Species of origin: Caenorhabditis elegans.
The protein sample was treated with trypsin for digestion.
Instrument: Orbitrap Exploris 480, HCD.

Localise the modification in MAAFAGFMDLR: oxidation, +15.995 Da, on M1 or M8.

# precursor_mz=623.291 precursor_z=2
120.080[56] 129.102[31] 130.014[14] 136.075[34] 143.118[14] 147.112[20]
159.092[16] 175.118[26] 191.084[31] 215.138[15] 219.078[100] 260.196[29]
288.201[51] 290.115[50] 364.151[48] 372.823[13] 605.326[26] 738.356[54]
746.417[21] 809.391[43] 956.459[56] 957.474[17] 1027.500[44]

M1 is the modified position, so the peptide reads M[Oxidation]AAFAGFMDLR. A fit to b2+ at 219.078, y6+ at 738.356 and y8+ at 956.459 is obtained with M1 and not with M8.

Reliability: almost certain, 99%
Assignments: {"219.078": "b2+", "956.459": "y8+", "120.080": "immonium F", "738.356": "y6+", "288.201": "y2+", "290.115": "b3+", "1027.500": "y9+", "809.391": "y7+", "191.084": "a2+", "175.118": "y1+"}